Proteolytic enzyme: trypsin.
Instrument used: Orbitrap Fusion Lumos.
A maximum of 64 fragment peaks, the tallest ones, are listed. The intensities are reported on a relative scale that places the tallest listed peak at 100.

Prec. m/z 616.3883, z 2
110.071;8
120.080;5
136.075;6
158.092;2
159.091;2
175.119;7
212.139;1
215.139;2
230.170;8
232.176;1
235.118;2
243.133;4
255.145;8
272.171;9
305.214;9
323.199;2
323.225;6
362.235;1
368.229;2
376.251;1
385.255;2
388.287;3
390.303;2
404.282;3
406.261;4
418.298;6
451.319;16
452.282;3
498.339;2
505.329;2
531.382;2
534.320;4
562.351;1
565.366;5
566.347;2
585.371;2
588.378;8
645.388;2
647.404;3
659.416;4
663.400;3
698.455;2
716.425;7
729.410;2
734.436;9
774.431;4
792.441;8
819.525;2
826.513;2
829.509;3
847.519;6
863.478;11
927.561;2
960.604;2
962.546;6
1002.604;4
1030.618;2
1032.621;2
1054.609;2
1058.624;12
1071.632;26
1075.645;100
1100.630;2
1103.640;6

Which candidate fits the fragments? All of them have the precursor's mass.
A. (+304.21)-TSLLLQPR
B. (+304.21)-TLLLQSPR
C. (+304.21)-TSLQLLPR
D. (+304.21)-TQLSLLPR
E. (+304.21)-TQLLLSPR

The answer is D, (+304.21)-TQLSLLPR. b and y ions matched to peaks: 5 for A, 5 for B, 9 for C, 13 for D and 9 for E.

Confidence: very high, 99%
Annotated peaks: 175.119 y1 | 272.171 y2 | 385.255 y3 | 498.339 y4 | 585.371 y5 | 698.455 y6 | 826.513 y7 | 406.261 b1 | 534.320 b2 | 647.404 b3 | 734.436 b4 | 847.519 b5 | 960.604 b6 | 158.092 y1-17 | 255.145 y2-17 | 368.229 y3-17 | 716.425 b4-18 | 829.509 b5-18 | 819.525 a5 | 305.214 intact tag